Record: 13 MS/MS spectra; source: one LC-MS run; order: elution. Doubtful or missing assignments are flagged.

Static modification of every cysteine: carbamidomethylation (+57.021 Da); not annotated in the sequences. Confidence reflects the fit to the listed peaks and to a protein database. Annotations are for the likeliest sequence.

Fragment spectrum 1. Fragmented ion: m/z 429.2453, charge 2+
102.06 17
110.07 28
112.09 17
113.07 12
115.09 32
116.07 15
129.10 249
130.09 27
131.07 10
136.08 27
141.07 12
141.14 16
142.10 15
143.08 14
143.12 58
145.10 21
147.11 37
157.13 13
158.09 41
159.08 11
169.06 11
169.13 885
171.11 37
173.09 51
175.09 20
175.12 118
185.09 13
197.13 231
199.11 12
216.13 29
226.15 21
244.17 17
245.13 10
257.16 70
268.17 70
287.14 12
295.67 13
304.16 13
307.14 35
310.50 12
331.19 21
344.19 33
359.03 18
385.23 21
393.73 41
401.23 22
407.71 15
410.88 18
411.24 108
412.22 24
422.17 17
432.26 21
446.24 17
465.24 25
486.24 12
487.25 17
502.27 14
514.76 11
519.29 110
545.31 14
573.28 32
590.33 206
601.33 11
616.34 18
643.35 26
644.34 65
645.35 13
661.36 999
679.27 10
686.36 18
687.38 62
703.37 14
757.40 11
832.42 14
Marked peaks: 175.12 y_1 +R, 304.16 y_2 +E, 432.26 y_3 +K, 519.29 y_4 +S, 590.33 y_5 +A, 295.67 y_5(2+), 661.36 y_6 +A, 331.19 y_6(2+), 197.13 b_2 +(+26)-AV, 268.17 b_3 +A, 158.09 y_1-NH3, 502.27 y_4-NH3, 643.35 y_6-H2O, 644.34 y_6-NH3, 169.13 a_2, 115.09 int AA-CO, 141.07 int AS-H2O, 143.08 int AA, 143.12 int VA-CO, 159.08 int AS, 171.11 int VA, 216.13 int SK, 102.06 imm. E, 112.09 imm. R-NH3
Best candidate: (+26)-AVAASKER (0.40)

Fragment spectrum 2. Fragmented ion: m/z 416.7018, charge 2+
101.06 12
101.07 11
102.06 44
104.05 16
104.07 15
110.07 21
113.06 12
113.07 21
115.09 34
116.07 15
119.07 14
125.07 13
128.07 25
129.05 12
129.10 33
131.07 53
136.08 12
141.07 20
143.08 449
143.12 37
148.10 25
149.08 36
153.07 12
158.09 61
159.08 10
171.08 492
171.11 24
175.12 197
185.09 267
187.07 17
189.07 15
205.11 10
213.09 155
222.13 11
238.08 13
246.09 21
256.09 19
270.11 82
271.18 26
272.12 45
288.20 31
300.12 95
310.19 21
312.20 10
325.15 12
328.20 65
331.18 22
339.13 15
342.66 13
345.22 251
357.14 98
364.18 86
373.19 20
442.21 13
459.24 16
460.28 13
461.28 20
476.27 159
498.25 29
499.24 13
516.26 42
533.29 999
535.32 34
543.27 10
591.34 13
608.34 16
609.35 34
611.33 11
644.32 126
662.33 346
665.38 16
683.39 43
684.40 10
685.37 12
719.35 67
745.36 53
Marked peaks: 175.12 y_1 +R, 288.20 y_2 +I, 345.22 y_3 +G, 476.27 y_4 +M, 533.29 y_5 +G, 662.33 y_6 +E, 719.35 y_7 +G, 171.08 b_2 +(+26)-SG, 300.12 b_3 +E, 357.14 b_4 +G, 158.09 y_1-NH3, 271.18 y_2-NH3, 328.20 y_3-NH3, 459.24 y_4-NH3, 516.26 y_5-NH3, 644.32 y_6-H2O, 153.07 b_2-H2O, 339.13 b_4-H2O, 143.08 a_2, 272.12 a_3, 143.12 int GI-CO, 159.08 int GE-CO, 171.11 int GI, 187.07 int GE, 189.07 int GM, 246.09 int GMG, 102.06 imm. E, 104.05 imm. M
Best candidate: (+26)-SGEGMGIR (0.85)

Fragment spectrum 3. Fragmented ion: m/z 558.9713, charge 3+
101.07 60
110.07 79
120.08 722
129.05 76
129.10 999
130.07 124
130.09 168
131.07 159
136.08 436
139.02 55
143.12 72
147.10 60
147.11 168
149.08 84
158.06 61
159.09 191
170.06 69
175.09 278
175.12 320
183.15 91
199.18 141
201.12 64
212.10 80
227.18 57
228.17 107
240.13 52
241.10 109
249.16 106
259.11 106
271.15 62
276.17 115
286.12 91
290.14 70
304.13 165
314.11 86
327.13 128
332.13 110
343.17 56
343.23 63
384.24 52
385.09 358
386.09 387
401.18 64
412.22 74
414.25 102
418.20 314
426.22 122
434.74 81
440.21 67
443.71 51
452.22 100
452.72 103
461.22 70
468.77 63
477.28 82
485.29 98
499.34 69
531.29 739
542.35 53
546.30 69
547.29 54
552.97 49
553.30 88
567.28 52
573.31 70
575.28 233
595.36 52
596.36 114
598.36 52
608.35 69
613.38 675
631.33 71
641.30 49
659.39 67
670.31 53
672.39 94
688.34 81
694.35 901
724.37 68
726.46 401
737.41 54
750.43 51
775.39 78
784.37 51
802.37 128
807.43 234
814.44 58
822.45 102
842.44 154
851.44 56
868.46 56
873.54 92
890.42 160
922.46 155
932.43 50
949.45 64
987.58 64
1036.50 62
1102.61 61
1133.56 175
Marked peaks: 147.11 y_1 +K, 343.23 y_3 +PV, 499.34 y_4 +R, 613.38 y_5 +N, 726.46 y_6 +I, 873.54 y_7 +F, 987.58 y_8 +N, 1102.61 y_9 +D, 608.35 y_10(2+) +L, 672.39 y_11(2+) +K, 332.13 b_2 +W(ox)E, 573.31 b_4 +KL, 688.34 b_5 +D, 802.37 b_6 +N, 949.45 b_7 +F, 129.10 y_1-H2O, 130.09 y_1-NH3, 228.17 y_2-H2O, 596.36 y_5-NH3, 314.11 b_2-H2O, 670.31 b_5-H2O, 784.37 b_6-H2O, 932.43 b_7-NH3, 175.09 a_1, 304.13 a_2, 552.97 prec-H2O(3+), 553.30 prec-NH3(3+), 384.24 int INR, 120.08 imm. F, 159.09 imm. W
Best candidate: W(ox)EKLDNFINRPVK (0.65)

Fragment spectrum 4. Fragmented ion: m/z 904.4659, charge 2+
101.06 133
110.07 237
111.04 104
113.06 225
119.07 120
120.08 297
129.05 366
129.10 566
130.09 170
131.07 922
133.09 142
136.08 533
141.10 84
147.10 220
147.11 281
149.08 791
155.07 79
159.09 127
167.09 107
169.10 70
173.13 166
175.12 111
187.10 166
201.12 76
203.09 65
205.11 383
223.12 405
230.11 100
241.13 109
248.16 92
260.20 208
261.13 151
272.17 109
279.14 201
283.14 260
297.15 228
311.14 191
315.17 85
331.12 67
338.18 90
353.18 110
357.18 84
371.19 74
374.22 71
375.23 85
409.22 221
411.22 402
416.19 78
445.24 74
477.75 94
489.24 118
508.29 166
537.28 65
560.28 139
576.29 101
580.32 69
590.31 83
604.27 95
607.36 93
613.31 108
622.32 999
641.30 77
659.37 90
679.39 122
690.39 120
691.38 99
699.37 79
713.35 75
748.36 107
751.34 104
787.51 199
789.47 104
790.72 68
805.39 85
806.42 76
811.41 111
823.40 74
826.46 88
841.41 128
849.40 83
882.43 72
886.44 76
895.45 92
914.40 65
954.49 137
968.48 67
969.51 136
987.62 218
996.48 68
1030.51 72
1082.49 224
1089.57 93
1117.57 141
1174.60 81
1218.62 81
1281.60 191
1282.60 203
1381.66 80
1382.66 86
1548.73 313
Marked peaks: none
Best candidate: unidentified

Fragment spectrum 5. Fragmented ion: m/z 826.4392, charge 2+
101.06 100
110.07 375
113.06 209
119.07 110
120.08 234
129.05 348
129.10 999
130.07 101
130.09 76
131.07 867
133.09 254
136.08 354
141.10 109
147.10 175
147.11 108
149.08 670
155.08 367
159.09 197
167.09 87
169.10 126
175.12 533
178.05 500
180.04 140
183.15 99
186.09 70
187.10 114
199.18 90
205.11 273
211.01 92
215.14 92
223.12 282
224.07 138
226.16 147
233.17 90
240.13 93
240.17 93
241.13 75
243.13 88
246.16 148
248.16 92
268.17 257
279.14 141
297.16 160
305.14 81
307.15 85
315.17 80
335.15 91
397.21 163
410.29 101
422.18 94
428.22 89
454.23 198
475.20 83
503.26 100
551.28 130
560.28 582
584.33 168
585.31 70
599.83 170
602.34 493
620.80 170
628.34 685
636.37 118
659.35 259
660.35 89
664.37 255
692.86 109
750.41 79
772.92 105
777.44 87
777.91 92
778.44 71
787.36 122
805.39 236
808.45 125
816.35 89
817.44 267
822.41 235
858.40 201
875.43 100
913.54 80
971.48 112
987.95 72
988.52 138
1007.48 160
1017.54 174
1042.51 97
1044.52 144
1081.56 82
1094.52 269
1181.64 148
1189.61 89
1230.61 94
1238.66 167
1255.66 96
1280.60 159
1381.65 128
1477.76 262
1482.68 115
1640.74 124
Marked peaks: 175.12 y_1 +R, 602.34 y_5, 875.43 y_8 +ASD, 988.52 y_9 +L, 599.83 y_11(2+) +PL, 1255.66 y_12 +G, 628.34 y_12(2+), 692.86 y_13(2+) +E, 777.91 y_15(2+) +GI, 155.08 b_2 +(+26)-AG, 268.17 b_3 +I, 397.21 b_4 +E, 454.23 b_5 +G, 551.28 b_6 +P, 664.37 b_7 +L, 777.44 b_8 +L, 1477.76 b_15, 584.33 y_5-H2O, 585.31 y_5-NH3, 787.36 y_7-NH3, 858.40 y_8-NH3, 971.48 y_9-NH3, 1181.64 y_11-NH3, 1238.66 y_12-NH3, 240.17 a_3, 636.37 a_7, 817.44 prec-H2O(2+), 428.22 int DVGR
Best candidate: (+26)-AGIEGPLLASDVGRDR (0.85)

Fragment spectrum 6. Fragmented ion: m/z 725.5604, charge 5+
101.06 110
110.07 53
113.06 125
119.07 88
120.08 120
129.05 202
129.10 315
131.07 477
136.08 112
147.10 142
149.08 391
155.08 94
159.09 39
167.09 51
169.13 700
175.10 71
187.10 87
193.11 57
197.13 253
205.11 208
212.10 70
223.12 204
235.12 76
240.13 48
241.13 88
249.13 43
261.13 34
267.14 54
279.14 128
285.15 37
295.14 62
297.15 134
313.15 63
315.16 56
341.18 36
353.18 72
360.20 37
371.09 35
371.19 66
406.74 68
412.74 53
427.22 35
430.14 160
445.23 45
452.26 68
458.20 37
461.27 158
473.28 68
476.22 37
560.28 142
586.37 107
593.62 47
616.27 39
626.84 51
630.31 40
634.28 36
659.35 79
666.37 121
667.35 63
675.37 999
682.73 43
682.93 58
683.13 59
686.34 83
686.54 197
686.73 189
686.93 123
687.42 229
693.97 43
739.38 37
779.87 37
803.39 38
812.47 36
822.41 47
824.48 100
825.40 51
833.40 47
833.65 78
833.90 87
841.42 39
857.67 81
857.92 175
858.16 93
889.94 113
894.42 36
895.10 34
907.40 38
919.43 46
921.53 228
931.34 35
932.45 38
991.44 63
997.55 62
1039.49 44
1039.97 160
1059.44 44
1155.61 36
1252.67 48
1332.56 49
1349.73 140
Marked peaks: 360.20 y_3 +QGR, 473.28 y_4 +L, 586.37 y_5 +I, 687.42 y_6 +T, 824.48 y_7 +H, 412.74 y_7(2+), 921.53 y_8 +P, 461.27 y_8(2+), 1155.61 y_10 +SF, 1252.67 y_11 +P, 626.84 y_11(2+), 1349.73 y_12 +P, 675.37 y_12(2+), 841.42 y_15(2+) +CGD, 889.94 y_16(2+) +P, 593.62 y_16(3+), 803.39 y_21(3+), 894.42 y_23(3+) +CI, 686.34 y_31(5+), 197.13 b_2 +PV, 452.26 y_8-H2O(2+), 666.37 y_12-H2O(2+), 169.13 a_2, 212.10 int PGG, 313.15 int PGGT, 430.14 int PCGD, 476.22 int PGGTY, 110.07 imm. H, 120.08 imm. F, 136.08 imm. Y, 686.54 y_31(5+) iso1, 686.73 y_31(5+) iso2, 686.93 y_31(5+) iso3
Best candidate: PVPGGTYSALCIKDEEKPCGDPPSFPHTILQGR (0.85)

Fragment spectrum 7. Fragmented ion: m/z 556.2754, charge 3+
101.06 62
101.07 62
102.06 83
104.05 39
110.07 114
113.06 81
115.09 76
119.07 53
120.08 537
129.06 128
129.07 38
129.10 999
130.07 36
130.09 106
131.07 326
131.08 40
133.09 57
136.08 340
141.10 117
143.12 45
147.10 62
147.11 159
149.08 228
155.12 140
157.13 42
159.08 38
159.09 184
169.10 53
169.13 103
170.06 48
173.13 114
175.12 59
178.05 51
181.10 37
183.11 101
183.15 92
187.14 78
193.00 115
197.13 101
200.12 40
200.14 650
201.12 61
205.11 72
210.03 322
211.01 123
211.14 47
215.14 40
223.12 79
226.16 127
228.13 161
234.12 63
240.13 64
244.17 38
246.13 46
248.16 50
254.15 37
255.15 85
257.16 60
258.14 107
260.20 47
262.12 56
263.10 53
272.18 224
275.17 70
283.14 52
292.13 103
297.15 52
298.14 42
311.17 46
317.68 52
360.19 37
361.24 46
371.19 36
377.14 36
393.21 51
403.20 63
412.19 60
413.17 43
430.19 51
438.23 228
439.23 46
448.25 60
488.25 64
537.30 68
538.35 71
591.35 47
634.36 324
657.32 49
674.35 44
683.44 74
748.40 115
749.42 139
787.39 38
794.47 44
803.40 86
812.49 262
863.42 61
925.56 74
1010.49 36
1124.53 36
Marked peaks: 147.11 y_1 +K, 275.17 y_2 +Q, 438.23 y_3 +Y, 537.30 y_4 +V, 634.36 y_5 +P, 317.68 y_5(2+), 748.40 y_6 +N, 863.42 y_7 +D, 1010.49 y_8 +F, 1124.53 y_9 +N, 228.13 b_2 +NI, 430.19 b_4 +N(deam)S, 657.32 b_6 +IN, 129.10 y_1-H2O, 130.09 y_1-NH3, 257.16 y_2-H2O, 258.14 y_2-NH3, 412.19 b_4-H2O, 413.17 b_4-NH3, 200.14 a_2, 311.17 int NPV, 377.14 int NFD, 488.25 int PVYQ, 101.07 imm. Q, 120.08 imm. F, 136.08 imm. Y
Best candidate: NIN(deam)SINFDNPVYQK (0.90)

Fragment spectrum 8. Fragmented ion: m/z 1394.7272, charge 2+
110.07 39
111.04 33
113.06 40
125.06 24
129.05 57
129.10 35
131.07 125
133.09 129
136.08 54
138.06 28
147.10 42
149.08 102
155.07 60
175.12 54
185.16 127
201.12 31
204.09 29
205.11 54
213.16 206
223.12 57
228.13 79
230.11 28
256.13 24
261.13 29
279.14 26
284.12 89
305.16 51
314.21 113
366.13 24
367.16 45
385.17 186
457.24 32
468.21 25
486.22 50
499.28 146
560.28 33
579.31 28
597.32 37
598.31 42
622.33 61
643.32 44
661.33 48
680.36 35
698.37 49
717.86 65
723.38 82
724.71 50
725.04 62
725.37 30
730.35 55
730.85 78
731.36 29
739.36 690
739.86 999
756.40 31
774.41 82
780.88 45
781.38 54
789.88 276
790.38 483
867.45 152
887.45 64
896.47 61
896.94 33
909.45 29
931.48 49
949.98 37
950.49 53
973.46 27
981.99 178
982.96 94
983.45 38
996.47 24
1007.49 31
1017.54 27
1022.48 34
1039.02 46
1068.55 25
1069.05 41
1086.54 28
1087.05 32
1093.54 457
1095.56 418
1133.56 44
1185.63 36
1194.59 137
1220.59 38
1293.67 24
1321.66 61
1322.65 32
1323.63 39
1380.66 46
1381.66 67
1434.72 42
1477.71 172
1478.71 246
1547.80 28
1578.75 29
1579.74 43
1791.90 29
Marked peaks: 175.12 y_1 +R, 622.33 y_6, 723.38 y_7 +T, 909.45 y_8 +W, 1093.54 y_10 +PS, 1194.59 y_11 +T, 1323.63 y_12 +E, 1380.66 y_13 +G, 1477.71 y_14 +P, 739.36 y_14(2+), 1578.75 y_15 +T, 789.88 y_15(2+), 730.35 y_14-H2O(2+), 730.85 y_14-NH3(2+), 780.88 y_15-H2O(2+), 781.38 y_15-NH3(2+), 887.45 y_17-NH3(2+), 256.13 int TPG, 284.12 int PGE, 314.21 int LVT, 385.17 int TPGE, 739.86 y_14(2+) iso1, 790.38 y_15(2+) iso1, 1381.66 y_13 iso1, 1478.71 y_14 iso1, 1579.74 y_15 iso1
Best candidate: GQVLDVVERLVTPGETPSWTGSGFVR with an M+2 precursor (0.80)

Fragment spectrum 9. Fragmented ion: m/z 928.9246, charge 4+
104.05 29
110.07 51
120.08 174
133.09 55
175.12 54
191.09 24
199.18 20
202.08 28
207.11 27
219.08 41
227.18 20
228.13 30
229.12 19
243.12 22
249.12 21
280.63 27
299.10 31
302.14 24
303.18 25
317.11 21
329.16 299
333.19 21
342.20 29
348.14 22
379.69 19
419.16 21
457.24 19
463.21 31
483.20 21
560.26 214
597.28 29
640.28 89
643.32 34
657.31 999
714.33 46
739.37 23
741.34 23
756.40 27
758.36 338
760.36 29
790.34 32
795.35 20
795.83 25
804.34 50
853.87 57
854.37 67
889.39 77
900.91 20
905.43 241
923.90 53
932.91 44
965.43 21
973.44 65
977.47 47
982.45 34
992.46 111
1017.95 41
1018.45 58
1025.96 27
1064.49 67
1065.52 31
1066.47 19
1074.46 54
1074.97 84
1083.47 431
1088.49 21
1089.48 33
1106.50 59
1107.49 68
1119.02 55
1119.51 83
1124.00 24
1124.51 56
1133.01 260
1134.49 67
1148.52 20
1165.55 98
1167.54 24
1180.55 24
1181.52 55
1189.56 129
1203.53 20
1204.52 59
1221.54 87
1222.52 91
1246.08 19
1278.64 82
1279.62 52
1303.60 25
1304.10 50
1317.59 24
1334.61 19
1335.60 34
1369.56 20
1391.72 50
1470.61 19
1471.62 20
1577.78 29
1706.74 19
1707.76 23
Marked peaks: 175.12 y_1 +R, 303.18 y_2 +Q, 463.21 y_3 +C, 560.26 y_4 +P, 280.63 y_4(2+), 657.31 y_5 +P, 329.16 y_5(2+), 758.36 y_6 +T, 379.69 y_6(2+), 905.43 y_7 +F, 992.46 y_8 +S, 1106.50 y_9 +N, 1221.54 y_10 +D, 1334.61 y_11 +L, 219.08 b_2 +MS, 1018.45 b_9, 1181.52 b_10 +Y, 1369.56 b_12 +GM, 1470.61 b_13 +T, 804.34 b_14(2+) +H, 1706.74 b_15 +V, 853.87 b_15(2+), 889.39 b_16(2+) +A, 932.91 b_17(2+) +S, 982.45 b_18(2+) +V, 1025.96 b_19(2+) +S, 1083.47 b_20(2+) +D, 1133.01 b_21(2+) +V, 1189.56 b_22(2+) +L, 1246.08 b_23(2+) +L, 1303.60 b_24(2+) +D, 640.28 y_5-NH3, 741.34 y_6-NH3, 1088.49 y_9-H2O, 1089.48 y_9-NH3, 1203.53 y_10-H2O, 1204.52 y_10-NH3, 1317.59 y_11-NH3, 348.14 b_3-H2O, 795.83 b_14-NH3(2+), 923.90 b_17-H2O(2+), 973.44 b_18-H2O(2+), 1074.46 b_20-H2O(2+), 1074.97 b_20-NH3(2+), 1124.00 b_21-H2O(2+), 1124.51 b_21-NH3(2+), 1180.55 b_22-H2O(2+), 191.09 a_2, 199.18 int LL-CO, 202.08 int SN, 227.18 int LL, 228.13 int NL, 229.12 int LD, 249.12 int FT, 299.10 int DNS-H2O, 302.14 int VSD, 317.11 int DNS, 342.20 int LLD, 483.20 int PPCQ, 104.05 imm. M, 110.07 imm. H, 120.08 imm. F, 854.37 b_15(2+) iso1, 1304.10 b_24(2+) iso1, 1335.60 y_11 iso1, 1471.62 b_13 iso1, 1707.76 b_15 iso1
Best candidate: MSFSSNLNHYGMTHVASVSDVLLDNSFTPPCQR with an M+1 precursor (0.60) / MSFSSNLNHYGMTHVASVSDVLLDN(deam)SFTPPCQR (0.20)

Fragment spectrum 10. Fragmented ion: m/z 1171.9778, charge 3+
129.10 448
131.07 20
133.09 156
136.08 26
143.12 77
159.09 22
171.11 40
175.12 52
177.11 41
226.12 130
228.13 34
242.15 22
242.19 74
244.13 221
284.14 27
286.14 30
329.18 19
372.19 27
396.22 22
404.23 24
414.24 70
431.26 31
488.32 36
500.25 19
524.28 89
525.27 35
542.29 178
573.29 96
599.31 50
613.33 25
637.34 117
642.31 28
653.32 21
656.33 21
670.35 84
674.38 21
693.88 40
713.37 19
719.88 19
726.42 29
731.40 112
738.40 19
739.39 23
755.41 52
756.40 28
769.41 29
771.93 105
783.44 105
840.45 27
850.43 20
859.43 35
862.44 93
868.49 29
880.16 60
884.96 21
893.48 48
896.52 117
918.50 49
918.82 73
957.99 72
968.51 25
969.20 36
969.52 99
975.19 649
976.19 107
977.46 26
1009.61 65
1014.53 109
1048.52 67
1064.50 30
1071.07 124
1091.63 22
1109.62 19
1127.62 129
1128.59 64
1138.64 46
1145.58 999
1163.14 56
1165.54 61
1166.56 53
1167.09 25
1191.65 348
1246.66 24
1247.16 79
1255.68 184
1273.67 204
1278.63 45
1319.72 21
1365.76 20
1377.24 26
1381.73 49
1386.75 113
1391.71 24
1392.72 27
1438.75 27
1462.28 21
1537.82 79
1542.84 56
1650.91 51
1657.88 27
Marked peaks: 175.12 y_1 +R, 670.35 y_5, 783.44 y_6 +L, 1386.75 y_24(2+), 171.11 b_2 +VA, 1438.75 b_15, 1537.82 b_16 +V, 1650.91 b_17 +L, 653.32 y_5-NH3, 1255.68 y_10-NH3, 719.88 y_12-H2O(2+), 850.43 b_9-H2O, 1273.67 b_14-H2O, 143.12 a_2, 136.08 imm. Y
Best candidate: VANGLLGDQGLPGVFVLYELSPMMVKLTEKHR with an M+2 precursor (0.50)

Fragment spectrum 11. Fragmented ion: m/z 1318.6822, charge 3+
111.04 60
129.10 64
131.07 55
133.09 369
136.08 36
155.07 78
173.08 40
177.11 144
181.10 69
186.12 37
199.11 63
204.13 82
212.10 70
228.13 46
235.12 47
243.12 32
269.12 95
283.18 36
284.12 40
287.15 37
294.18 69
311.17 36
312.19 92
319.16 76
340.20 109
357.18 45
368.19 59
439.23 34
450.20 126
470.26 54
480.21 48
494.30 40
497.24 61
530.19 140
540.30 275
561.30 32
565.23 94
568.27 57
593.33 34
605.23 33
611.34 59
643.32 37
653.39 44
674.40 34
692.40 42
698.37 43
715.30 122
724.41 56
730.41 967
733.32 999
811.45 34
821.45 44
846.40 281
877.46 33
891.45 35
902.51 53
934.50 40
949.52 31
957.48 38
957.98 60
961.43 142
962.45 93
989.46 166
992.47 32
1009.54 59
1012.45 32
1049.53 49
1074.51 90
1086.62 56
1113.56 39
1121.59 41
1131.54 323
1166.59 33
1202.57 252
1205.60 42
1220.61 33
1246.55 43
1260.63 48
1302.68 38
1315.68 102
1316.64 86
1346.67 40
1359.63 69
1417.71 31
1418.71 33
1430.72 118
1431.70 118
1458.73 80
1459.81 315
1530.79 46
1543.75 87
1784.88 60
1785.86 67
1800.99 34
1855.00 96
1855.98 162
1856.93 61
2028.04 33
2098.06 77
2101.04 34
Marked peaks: 204.13 y_2 +GK, 319.16 y_3 +D, 450.20 y_4 +M, 565.23 y_5 +D, 733.32 y_7 +PA, 846.40 y_8 +I, 961.43 y_9 +D, 1074.51 y_10 +L, 1131.54 y_11 +G, 1202.57 y_12 +A, 1315.68 y_13 +I, 1543.75 y_15 +LD, 269.12 b_3 +GPN, 368.19 b_4 +V, 497.24 b_5 +E, 568.27 b_6 +A, 1012.45 b_10, 1246.55 b_12 +PH, 1359.63 b_13 +I, 1458.73 b_14 +V, 957.48 b_18(2+), 2098.06 b_20 +LA, 1049.53 b_20(2+), 129.10 y_1-H2O, 186.12 y_2-H2O, 715.30 y_7-H2O, 480.21 b_5-NH3, 891.45 b_17-NH3(2+), 340.20 a_4, 1430.72 a_14, 284.12 int PAD, 294.18 int PTI-H2O, 311.17 int PNV, 312.19 int PTI, 357.18 int VEAG, 530.19 int PADMD, 540.30 int PTILD, 653.39 int PTILDI, 674.40 int PHIVLN, 957.98 b_18(2+) iso1
Best candidate: GPNVEAGCLNPHIVLNIDLAPTILDIAGLDIPADMDGK with an M+2 precursor (0.98)

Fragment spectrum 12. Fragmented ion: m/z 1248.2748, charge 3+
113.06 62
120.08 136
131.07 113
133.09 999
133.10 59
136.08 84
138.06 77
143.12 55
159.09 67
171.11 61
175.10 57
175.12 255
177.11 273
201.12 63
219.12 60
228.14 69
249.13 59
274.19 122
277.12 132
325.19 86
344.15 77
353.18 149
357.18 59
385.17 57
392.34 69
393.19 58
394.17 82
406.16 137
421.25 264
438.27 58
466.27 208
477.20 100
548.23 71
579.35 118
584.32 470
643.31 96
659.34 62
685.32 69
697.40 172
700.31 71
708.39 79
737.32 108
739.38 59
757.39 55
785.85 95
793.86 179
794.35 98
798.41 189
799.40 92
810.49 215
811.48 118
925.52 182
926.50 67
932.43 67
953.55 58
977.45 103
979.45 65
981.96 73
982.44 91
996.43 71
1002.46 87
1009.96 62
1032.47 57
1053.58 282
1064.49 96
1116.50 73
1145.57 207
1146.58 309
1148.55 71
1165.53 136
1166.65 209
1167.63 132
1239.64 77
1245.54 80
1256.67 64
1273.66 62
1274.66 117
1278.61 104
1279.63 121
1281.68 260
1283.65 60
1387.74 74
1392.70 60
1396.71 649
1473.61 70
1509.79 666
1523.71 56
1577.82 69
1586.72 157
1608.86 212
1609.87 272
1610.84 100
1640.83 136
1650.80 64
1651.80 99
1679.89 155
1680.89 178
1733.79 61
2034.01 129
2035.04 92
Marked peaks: 175.12 y_1 +R, 274.19 y_2 +V, 421.25 y_3 +F, 584.32 y_4 +Y, 697.40 y_5 +I, 810.49 y_6 +L, 925.52 y_7 +D, 1053.58 y_8 +Q, 1166.65 y_9 +I, 1281.68 y_10 +D, 1396.71 y_11 +D, 1509.79 y_12 +L, 1608.86 y_13 +V, 1679.89 y_14 +A, 171.11 b_2 +VA, 685.32 b_6, 798.41 b_7 +L, 1002.46 b_9 +GM(ox), 1116.50 b_10 +N, 1245.54 b_11 +E, 1473.61 b_13 +NN, 737.32 b_13(2+), 1586.72 b_14 +I, 793.86 b_14(2+), 1733.79 b_15 +F, 996.43 b_17(2+) +EE, 143.12 a_2, 228.14 int NI, 277.12 int FE, 344.15 int LDD, 357.18 int DIQ, 406.16 int FEE, 120.08 imm. F, 136.08 imm. Y, 1609.87 y_13 iso1, 1680.89 y_14 iso1
Best candidate: VAENRDLGM(ox)NENNIFEEAAVLDDIQDLIYFVR with an M+1 precursor (0.99)

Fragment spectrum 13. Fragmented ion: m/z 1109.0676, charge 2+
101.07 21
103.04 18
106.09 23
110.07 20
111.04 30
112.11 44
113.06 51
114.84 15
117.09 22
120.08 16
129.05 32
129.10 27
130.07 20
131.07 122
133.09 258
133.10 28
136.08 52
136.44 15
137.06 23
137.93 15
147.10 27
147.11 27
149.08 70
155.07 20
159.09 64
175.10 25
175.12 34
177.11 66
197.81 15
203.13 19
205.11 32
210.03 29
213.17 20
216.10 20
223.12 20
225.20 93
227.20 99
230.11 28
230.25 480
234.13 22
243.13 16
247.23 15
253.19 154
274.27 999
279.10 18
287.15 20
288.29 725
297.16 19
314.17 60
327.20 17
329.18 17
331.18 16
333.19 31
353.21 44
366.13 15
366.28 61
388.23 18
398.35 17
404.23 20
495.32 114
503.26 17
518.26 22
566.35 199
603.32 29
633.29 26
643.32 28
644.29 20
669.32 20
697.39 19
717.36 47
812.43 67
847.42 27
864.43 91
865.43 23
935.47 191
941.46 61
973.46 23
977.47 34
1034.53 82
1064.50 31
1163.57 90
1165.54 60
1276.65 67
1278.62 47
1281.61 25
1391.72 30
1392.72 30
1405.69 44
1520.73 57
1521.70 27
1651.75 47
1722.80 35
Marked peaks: 175.12 y_1 +R, 388.23 y_3 +NV, 603.32 y_5 +NT, 717.36 y_6 +N, 864.43 y_7 +F, 935.47 y_8 +A, 1034.53 y_9 +V, 1163.57 y_10 +E, 1276.65 y_11 +L, 1405.69 y_12 +E, 1520.73 y_13 +D, 1651.75 y_14 +M, 1722.80 y_15 +A, 253.19 b_2 +(+26)-LL, 366.28 b_3 +L, 495.32 b_4 +E, 566.35 b_5 +A, 697.39 b_6 +M, 812.43 b_7 +D, 941.46 b_8 +E, 847.42 y_7-NH3, 112.11 a_1, 225.20 a_2, 314.17 int LEA, 120.08 imm. F
Best candidate: (+26)-LLLEAMDELEVAFNNTNVR (0.90)

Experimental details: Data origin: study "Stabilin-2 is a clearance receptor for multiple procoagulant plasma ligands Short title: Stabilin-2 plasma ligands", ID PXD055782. The sample comes from Homo sapiens. Conditions of this sample: material: cultured cells incubated with human plasma; treatment: human plasma and biotin (TurboID proximity labeling); extract: streptavidin pull-down of biotinylated proteins. Cleavage enzyme: trypsin. Precursors were fragmented using HCD; instrument: Q Exactive.